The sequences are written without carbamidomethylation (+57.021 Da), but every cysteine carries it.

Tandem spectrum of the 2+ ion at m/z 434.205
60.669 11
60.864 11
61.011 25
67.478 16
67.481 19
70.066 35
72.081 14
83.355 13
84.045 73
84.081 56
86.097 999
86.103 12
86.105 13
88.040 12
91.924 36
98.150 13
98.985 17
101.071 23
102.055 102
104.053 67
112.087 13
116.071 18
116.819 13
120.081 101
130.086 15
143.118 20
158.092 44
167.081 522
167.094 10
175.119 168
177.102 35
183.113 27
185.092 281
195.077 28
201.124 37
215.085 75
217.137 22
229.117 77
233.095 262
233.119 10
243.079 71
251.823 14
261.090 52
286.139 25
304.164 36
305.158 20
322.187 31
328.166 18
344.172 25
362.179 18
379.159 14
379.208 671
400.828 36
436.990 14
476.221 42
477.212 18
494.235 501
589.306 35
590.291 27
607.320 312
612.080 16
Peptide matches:
* EMLDGFR [0.99]
Modified residues: none
Formula: C37H58N10O12S
Explained intensity: 71%
What each peak is: 84.05 = E-H2O immonium, 86.10 = L/I immonium, 88.04 = D immonium, 102.06 = a(1), 104.05 = M immonium, 112.09 = R-NH3 immonium, 120.08 = F immonium, 158.09 = y(1)-NH3, 175.12 = y(1), 201.12 = internal LD-CO, 229.12 = internal LD, 233.10 = a(2), 243.08 = b(2)-H2O, 261.09 = b(2), 286.14 = internal LDG, 304.16 = y(5) 2+, 305.16 = y(2)-NH3, 322.19 = y(2), 362.18 = y(3)-NH3, 379.21 = y(3), 476.22 = y(4)-H2O, 477.21 = y(4)-NH3, 494.24 = y(4), 589.31 = y(5)-H2O, 590.29 = y(5)-NH3, 607.32 = y(5)

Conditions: Proteolysis: trypsin. Fragment spectra were generated by HCD and measured on Q Exactive.